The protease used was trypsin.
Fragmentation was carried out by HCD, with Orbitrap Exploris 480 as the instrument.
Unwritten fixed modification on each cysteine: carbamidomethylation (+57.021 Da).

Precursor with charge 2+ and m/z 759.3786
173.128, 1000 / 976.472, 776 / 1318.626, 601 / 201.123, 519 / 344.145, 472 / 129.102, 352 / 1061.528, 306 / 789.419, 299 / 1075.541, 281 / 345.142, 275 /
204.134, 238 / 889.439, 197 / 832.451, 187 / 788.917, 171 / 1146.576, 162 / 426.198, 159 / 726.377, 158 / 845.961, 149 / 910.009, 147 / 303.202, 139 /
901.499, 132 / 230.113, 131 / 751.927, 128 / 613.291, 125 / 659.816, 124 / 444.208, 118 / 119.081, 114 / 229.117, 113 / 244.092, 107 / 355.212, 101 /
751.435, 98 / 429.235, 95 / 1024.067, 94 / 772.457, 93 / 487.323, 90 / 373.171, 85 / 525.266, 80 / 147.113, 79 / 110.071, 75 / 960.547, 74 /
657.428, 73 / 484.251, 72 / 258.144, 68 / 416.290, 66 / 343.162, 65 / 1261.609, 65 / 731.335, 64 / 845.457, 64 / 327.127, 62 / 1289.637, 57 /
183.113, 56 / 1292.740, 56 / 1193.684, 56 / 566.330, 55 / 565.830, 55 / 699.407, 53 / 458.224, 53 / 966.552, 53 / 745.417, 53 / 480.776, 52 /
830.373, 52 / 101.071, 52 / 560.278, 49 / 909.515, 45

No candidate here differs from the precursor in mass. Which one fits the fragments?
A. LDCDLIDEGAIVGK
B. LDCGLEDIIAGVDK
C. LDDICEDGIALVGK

Candidate C. How many b and y ions does each candidate match? 8 for A, 3 for B and 12 for C.

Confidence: firm, 99%
What each peak is:
| m/z | ion |
|---|---|
| 129.102 | y1-H2O |
| 147.113 | y1 |
| 201.123 | a2 |
| 204.134 | y2 |
| 229.117 | b2 |
| 303.202 | y3 |
| 344.145 | b3 |
| 416.290 | y4 |
| 487.323 | y5 |
| 657.428 | y7 |
| 772.457 | y8 |
| 901.499 | y9 |
| 1061.528 | y10 |
| 1289.637 | y12 |
Probably co-isolated: TQDIKLPSFDGLKSENIITR/3 at m/z 759.08, with b2 230.113, b3 345.142, b4 458.224, b6 699.407, y6 745.417, y7 832.451, y8 960.547